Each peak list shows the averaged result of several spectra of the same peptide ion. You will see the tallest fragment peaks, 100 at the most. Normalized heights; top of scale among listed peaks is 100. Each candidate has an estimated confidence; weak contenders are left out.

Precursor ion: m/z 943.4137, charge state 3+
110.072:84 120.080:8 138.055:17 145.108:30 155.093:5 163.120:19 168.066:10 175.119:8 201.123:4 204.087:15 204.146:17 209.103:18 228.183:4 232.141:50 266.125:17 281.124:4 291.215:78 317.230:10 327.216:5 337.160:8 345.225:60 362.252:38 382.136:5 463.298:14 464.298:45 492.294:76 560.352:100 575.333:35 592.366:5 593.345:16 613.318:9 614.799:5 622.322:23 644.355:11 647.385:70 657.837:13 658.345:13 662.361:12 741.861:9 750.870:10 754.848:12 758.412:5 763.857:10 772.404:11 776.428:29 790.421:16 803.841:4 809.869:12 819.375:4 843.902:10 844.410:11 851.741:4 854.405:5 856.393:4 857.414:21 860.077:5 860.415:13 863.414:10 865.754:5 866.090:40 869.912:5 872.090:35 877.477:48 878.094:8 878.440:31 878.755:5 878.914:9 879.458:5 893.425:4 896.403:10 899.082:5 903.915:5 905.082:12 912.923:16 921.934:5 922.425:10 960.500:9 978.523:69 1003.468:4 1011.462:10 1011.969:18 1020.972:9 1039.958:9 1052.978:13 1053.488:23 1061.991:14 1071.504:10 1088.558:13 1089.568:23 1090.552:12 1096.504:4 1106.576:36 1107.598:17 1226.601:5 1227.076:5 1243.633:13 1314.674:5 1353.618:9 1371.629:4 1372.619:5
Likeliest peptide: (itraq4)-SLFTS(ph)QSS(ph)GEGEAHQTTESPTAK(itraq4)
Probability: 0.55
Could also be: (itraq4)-SLFTS(ph)QS(ph)SGEGEAHQTTESPTAK(itraq4) (0.35); (itraq4)-SLFTSQS(ph)S(ph)GEGEAHQTTESPTAK(itraq4) (0.05)
Protein: Inactive tyrosine-protein kinase PEAK1 (Peak1, Q69Z38) | Taxon: Mus musculus
Ions assigned (first sequence):
  560.352 y4
  110.072 imm. H
  291.215 y1
  492.294 b3
  647.385 y5
  978.523 y8
  345.225 b2
  232.141 b1
  877.477 y7
  464.298 a3
  362.252 y2
  1106.576 y9
  575.333 b4-H2O
  145.108 whole tag
  776.428 y6
  622.322 y10²⁺
  209.103 int AH
  1107.598 y9+i
  266.125 int HQ
  204.146 a1
  790.421 b6-H3PO4
  593.345 b4
  463.298 y3
  1243.633 y10
  1088.558 y9-H2O
  658.345 y11²⁺+i
  657.837 y11²⁺
  662.361 b5-H3PO4
  844.410 y15²⁺+i
  750.870 y13²⁺
  843.902 y15²⁺
  317.230 a2
  741.861 y13-H2O²⁺
  613.318 y10-H2O²⁺
  337.160 int AHQ
  120.080 imm. F
  1226.601 y10-NH3
  327.216 b2-H2O
  758.412 y6-H2O
  1314.674 y11
  921.934 y17-H3PO4²⁺

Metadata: The specimen is from Mus musculus. Spectra were acquired by HCD fragmentation.